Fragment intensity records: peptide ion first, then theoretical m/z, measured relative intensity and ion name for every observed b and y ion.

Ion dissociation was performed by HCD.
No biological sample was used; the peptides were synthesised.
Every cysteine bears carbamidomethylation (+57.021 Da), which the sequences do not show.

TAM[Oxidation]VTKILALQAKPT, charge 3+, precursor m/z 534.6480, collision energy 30
120.066 31 y1
173.092 56 b2
217.118 100 y2
272.658 6 y5 2+
320.127 20 b3
324.673 3 b6 2+
329.200 18 y6 2+
345.213 20 y3
364.719 4 y7 2+
416.250 38 y4
419.196 13 b4
473.276 6 b9 2+
520.244 16 b5
541.850 7 y10 2+
544.309 48 y5
592.374 16 y11 2+
641.908 18 y12 2+
648.339 12 b6
657.393 35 y6
715.426 53 y13 2+
728.430 30 y7
761.423 39 b7
841.514 16 y8
874.507 8 b8
945.544 24 b9
954.598 4 y9

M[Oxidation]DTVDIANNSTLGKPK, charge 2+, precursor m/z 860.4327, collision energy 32
147.113 6 y1
244.166 75 y2
263.070 95 b2
364.117 50 b3
372.261 9 y3
429.282 26 y4
463.186 9 b4
542.366 10 y5
571.830 4 y11 2+
578.213 42 b5
629.344 2 y12 2+
643.414 9 y6
678.878 7 y13 2+
691.297 9 b6
729.402 11 y14 2+
730.446 18 y7
762.334 5 b7
844.489 12 y8
958.532 39 y9
1029.569 100 y10
1077.452 3 b10
1142.653 32 y11
1257.680 69 y12
1348.605 5 b13
1356.748 26 y13
1457.796 8 y14
1476.700 3 b14

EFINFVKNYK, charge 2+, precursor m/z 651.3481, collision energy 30
147.113 26 y1
277.118 100 b2
310.176 17 y2
390.202 11 b3
399.729 4 y6 2+
424.219 42 y3
456.751 23 y7 2+
496.764 2 b8 2+
504.245 7 b4
513.293 46 y8 2+
552.314 44 y4
586.827 22 y9 2+
750.382 5 b6
798.451 49 y6
912.494 97 y7
992.520 8 b8
1025.578 44 y8
1155.583 6 b9
1172.646 1 y9

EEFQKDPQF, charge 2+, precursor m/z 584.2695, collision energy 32
166.086 100 y1
259.092 55 b2
391.198 81 y3
634.320 50 y5
777.341 38 b6
909.446 31 y7

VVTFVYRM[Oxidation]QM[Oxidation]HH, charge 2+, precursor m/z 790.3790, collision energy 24
156.077 100 y1
199.144 11 b2
293.136 15 y2
300.192 8 b3
440.171 6 y3
447.260 10 b4
517.718 2 y7 2+
546.329 7 b5
567.253 3 y8 2+
640.787 6 y9 2+
644.315 4 b10 2+
691.311 27 y10 2+
712.844 64 b11 2+
715.265 3 y5
740.845 6 y11 2+
865.493 5 b7
871.366 6 y6
1034.429 10 y7
1133.498 3 y8
1140.587 6 b9
1280.566 3 y9
1287.622 15 b10
1381.614 4 y10
1424.681 36 b11

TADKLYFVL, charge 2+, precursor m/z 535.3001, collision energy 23
132.102 48 y1
173.092 14 b2
231.170 22 y2
420.219 22 b7 2+
469.753 14 b8 2+
692.361 13 b6
839.430 100 b7
897.508 22 y7
938.498 68 b8

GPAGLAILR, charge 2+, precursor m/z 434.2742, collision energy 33
155.081 60 b2
175.119 19 y1
226.119 24 b3
283.140 11 b4
288.203 8 y2
396.224 5 b5
401.287 14 y3
405.763 23 y8 2+
467.261 1 b6
472.324 59 y4
585.408 23 y5
642.430 91 y6
713.467 100 y7

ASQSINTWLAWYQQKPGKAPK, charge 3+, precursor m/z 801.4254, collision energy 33
147.113 14 y1
159.076 16 b2
244.166 59 y2
287.135 16 b3
315.203 32 y3
374.167 33 b4
487.251 8 b5
572.827 13 y10 2+
597.372 100 y6
601.294 5 b6
665.867 20 y11 2+
701.385 34 y12 2+
725.467 24 y7
757.928 37 y13 2+
850.967 24 y14 2+
853.525 11 y8
901.491 29 y15 2+
958.513 48 y16 2+
981.584 21 y9
1015.055 18 y17 2+
1058.571 35 y18 2+
1144.647 39 y10
1330.727 39 y11
1401.764 41 y12
1514.848 19 y13